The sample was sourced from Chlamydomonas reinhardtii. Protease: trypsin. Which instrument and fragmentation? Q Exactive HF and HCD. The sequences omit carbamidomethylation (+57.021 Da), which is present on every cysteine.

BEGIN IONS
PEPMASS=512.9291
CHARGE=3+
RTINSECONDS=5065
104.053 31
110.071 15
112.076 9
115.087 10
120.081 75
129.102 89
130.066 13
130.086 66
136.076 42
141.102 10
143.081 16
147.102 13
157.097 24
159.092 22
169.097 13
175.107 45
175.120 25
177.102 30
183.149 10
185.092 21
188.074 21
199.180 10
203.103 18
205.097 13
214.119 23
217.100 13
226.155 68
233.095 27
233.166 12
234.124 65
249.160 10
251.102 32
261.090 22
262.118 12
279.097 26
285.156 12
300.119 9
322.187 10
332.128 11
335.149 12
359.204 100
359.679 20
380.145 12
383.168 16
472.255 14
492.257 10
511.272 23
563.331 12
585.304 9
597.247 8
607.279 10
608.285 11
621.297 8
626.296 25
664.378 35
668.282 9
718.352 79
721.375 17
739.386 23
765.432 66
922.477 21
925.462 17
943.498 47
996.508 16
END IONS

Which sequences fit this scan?
TTDYIPKPFDPSR (almost certain)

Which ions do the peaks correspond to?
175.12 -> y1+, 359.20 -> y3+, 621.30 -> y5+, 718.35 -> y6+, 359.68 -> y6++, 943.50 -> y8+, 472.26 -> y8++, 203.10 -> b2+, 185.09 -> b2-H2O+, 300.12 -> b3-H2O+, 175.11 -> a2+, 380.15 -> TDY internal, 585.30 -> PKPFD internal, 120.08 -> F immonium, 136.08 -> Y immonium